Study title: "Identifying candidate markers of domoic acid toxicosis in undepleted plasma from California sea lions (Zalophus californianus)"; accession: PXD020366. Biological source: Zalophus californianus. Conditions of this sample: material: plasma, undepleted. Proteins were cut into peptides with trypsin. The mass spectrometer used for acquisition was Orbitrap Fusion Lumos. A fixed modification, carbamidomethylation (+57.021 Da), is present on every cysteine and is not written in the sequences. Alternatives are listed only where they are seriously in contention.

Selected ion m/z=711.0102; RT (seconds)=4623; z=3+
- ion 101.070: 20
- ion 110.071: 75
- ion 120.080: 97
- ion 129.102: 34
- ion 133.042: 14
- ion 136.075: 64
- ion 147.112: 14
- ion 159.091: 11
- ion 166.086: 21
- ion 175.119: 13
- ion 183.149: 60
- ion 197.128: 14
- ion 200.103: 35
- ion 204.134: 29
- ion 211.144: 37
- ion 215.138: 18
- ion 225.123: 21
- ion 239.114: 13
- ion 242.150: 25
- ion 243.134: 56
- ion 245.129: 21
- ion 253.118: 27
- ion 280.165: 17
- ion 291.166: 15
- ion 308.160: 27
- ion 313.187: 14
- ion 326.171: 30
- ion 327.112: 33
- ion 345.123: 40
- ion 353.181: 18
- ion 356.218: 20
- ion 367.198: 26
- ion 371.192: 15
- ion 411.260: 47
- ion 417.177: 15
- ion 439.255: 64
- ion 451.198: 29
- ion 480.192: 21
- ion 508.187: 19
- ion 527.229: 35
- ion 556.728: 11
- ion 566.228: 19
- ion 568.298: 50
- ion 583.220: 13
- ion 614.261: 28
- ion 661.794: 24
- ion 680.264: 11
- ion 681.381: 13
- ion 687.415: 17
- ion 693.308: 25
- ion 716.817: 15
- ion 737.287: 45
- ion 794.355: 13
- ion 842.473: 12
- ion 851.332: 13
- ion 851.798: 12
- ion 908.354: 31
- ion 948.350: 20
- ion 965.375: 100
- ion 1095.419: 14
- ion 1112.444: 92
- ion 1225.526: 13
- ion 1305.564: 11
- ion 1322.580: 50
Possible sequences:
1. [Gln->pyro-Glu]-QTLLELQPLFGGNGNDCSGK [very high]
Calculated mass: 2130.0052 Da
Precursor mass error: +1.7 ppm
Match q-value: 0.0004
Taxon: Zalophus californianus
Measured neutral mass: 2130.009 Da
Peak annotations:
  965.375 y10
  120.080 imm(F)
  1112.444 y11
  439.255 b4
  183.149 PL-CO internal
  243.134 LE internal
  1322.580 y13
  568.298 b5
  411.260 a4
  737.287 y7
  211.144 PL internal
  129.102 y1-H2O
  908.354 y9
  326.171 b3
  204.134 y2
  451.198 y4
  308.160 b3-H2O
  242.150 LQ internal
  661.794 y13^2
  225.123 LE-H2O internal
  356.218 LLE internal
  948.350 y10-NH3
  101.070 imm(Q)
  566.228 y5
  215.138 TL internal
  353.181 ELQ-H2O internal
  371.192 ELQ internal
  291.166 y3
  716.817 y14-H2O^2
  197.128 TL-H2O internal
  1095.419 y11-NH3
  133.042 imm(C(cam))
  147.112 y1
  1225.526 y12
  851.332 y8
  681.381 b6
  1305.564 y13-NH3
  556.728 y11^2
  680.264 y6